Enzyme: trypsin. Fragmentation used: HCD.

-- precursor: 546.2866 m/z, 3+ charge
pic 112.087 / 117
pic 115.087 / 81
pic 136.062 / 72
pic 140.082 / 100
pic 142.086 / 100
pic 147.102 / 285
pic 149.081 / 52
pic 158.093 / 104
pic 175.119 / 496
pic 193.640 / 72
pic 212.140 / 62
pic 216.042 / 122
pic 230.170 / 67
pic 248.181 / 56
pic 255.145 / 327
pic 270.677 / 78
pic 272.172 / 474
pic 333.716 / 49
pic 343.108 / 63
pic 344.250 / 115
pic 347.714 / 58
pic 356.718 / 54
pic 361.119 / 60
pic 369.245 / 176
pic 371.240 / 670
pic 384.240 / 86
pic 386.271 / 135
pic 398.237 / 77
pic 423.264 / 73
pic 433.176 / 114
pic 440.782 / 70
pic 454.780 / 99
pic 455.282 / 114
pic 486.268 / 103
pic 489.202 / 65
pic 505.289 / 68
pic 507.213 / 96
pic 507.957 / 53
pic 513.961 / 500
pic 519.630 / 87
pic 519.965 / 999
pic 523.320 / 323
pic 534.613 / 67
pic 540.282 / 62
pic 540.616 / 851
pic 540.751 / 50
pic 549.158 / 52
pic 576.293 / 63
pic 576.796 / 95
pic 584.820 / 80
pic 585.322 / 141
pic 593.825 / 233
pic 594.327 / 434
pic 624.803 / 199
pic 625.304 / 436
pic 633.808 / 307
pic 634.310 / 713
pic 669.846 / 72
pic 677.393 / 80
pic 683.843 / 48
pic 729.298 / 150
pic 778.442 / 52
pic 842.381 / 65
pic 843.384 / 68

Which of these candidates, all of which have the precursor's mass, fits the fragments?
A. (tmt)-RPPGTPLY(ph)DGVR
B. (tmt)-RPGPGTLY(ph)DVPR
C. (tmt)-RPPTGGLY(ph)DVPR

Option B, (tmt)-RPGPGTLY(ph)DVPR. The b and y ions that match come to 3 for A, 14 for B and 12 for C.

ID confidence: 99%
Assigned peaks: y3 (371.240), y1 (175.119), y2 (272.172), y2-NH3 (255.145), b3-NH3 (523.320), b9²⁺ (633.808), b9-H2O²⁺ (624.803), y5 (729.298), b1 (386.271), imm. Y(ph) (216.042), imm. R-NH3 (112.087), b7²⁺ M+1 (455.282), y1-NH3 (158.093), y4 (486.268), b7²⁺ (454.780), b5-NH3 (677.393), b3²⁺ (270.677), b6²⁺ (398.237), b1²⁺ (193.640), y6 M+1 (843.384), tag ion (230.170), y6 (842.381), b8²⁺ (576.293), precursor-H2O³⁺ (540.282), b5²⁺ (347.714), b6-NH3 (778.442)